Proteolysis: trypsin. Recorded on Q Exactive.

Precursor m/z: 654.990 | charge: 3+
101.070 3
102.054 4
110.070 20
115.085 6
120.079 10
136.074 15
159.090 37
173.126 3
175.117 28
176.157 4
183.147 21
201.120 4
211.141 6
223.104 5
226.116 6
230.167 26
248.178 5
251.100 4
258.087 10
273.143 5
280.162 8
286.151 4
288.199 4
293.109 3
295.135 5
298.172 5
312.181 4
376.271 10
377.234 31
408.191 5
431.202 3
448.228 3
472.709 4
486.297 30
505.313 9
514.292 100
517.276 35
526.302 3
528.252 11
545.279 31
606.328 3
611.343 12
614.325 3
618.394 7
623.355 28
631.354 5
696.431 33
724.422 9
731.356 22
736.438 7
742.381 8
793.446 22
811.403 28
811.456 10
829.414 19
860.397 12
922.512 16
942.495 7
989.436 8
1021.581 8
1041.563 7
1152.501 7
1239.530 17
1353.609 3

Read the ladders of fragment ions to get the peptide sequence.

A neutral mass of 1961.948 Da follows from the precursor at m/z 654.990 with charge 3+.

y ladder (C-terminus first), start = water + proton (19.018):
y1 175.117: +156.099 = R
y2 288.199: +113.082 = L/I
y3 448.228: +160.029 = C(+57.02)
y4 545.279: +97.051 = P
y5 731.356: +186.077 = W
y6 860.397: +129.041 = E
y7 989.436: +129.039 = E
y8 1152.501: +163.065 = Y
y9 1239.530: +87.029 = S
Last y ion to whole peptide (MH+): 723.43 = residues left unassigned

Here is the b series, read from the N-terminus and starting from a proton (1.007):
b1 377.234: +376.227 = F with the terminal +229.16
b2 514.292: +137.058 = H
b3 611.343: +97.051 = P
b4 724.422: +113.079 = L/I
b5 811.456: +87.034 = S

Record: peptide [+229.1629]-FHPLSYEEWPC[+57.0215]LR, matched; mass 1961.966 Da, calculated. These steps cannot tell L from I.

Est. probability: 99%
What each peak is: 102.054 -> E immonium, 110.070 -> H immonium, 120.079 -> F immonium, 136.074 -> Y immonium, 159.090 -> W immonium, 173.126 -> LS-CO internal, 175.117 -> y1, 183.147 -> PL-CO internal, 201.120 -> LS internal, 211.141 -> PL internal, 223.104 -> SY-CO internal, 230.167 -> cleaved tag, 251.100 -> SY internal, 258.087 -> PC[+57.0215] internal, 273.143 -> y4^2+, 280.162 -> PLS-H2O internal, 288.199 -> y2, 293.109 -> YE internal, 298.172 -> PLS internal, 377.234 -> b1, 431.202 -> y3-NH3, 448.228 -> y3, 486.297 -> a2, 514.292 -> b2, 528.252 -> y4-NH3, 545.279 -> y4, 611.343 -> b3, 696.431 -> a4, 724.422 -> b4, 731.356 -> y5, 793.446 -> b5-H2O, 811.456 -> b5, 860.397 -> y6, 989.436 -> y7, 1152.501 -> y8, 1239.530 -> y9